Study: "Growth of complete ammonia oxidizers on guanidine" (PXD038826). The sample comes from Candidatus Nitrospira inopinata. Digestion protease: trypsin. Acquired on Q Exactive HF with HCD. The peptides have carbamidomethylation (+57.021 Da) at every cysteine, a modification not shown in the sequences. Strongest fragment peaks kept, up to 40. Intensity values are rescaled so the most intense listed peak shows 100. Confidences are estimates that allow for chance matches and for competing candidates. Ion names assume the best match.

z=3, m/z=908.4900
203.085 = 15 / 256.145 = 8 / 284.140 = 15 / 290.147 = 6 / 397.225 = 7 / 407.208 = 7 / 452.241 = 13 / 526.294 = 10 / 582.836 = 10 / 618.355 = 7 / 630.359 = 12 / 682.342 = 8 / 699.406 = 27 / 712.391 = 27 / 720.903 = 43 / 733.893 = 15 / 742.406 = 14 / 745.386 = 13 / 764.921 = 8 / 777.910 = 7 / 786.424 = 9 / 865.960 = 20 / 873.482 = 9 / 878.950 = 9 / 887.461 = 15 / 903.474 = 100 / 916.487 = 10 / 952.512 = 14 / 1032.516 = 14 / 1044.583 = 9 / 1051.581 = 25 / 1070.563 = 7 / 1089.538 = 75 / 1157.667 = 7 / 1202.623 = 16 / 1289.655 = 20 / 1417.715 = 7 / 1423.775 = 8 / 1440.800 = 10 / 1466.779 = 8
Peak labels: y3 +TMR 407.208, y8 903.474, y8++ 452.241, y9 +E 1032.516, y10 +G 1089.538, y11 +I 1202.623, y12 +S 1289.655, y13 +Q 1417.715, b9 952.512, b10 +V 1051.581, b10++ 526.294, b11++ +I 582.836, b12++ +A 618.355, b6-NH3 682.342
ID: (carb)-LVEKGEPVGVIAAQSIGEPGTQLTMR [30%]; else LVEK(carb)GEPVGVIAAQSIGEPGTQLTMR [10%]
Neutral mass: 2722.448 Da